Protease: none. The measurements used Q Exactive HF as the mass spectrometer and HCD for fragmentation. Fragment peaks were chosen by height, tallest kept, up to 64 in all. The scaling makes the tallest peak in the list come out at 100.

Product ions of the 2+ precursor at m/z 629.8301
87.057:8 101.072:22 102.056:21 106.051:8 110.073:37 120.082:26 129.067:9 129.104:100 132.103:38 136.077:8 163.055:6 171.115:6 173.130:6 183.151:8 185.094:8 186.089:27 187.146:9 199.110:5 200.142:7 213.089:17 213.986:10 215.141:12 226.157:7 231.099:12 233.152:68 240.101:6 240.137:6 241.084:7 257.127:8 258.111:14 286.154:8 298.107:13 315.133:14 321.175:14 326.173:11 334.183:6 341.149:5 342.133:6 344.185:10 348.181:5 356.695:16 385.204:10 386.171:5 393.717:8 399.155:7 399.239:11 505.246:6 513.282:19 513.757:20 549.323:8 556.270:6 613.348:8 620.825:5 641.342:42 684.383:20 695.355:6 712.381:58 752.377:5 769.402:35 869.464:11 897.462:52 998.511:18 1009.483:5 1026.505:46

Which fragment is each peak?
N immonium	87.057
Q immonium	101.072
E immonium	102.056
internal AG	129.067
y1	132.103
internal GQ	186.089
internal ET-H2O	213.089
y2-H2O	215.141
internal ET	231.099
y2	233.152
internal QE-H2O	240.101
internal QAG	257.127
internal QE	258.111
b2	286.154
internal GQE	315.133
b5 2+	321.175
y3-H2O	344.185
b6-NH3 2+	348.181
b6 2+	356.695
b7 2+	385.204
internal AGQE	386.171
b3	399.239
b9-NH3 2+	505.246
b4	513.282
b9 2+	513.757
a5	613.348
p-H2O 2+	620.825
b5	641.342
a6	684.383
b6-NH3	695.355
b6	712.381
b7-NH3	752.377
b7	769.402
a8	869.464
b8	897.462
a9	998.511
b9-NH3	1009.483
b9	1026.505

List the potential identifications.
RELNQAGQETL
P(correct): 0.99

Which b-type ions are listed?
b2, b3, b4, b5, b6, b7, b8 and b9.

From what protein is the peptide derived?
Vitamin K-dependent protein C (PROC, P04070), residues 328 to 338.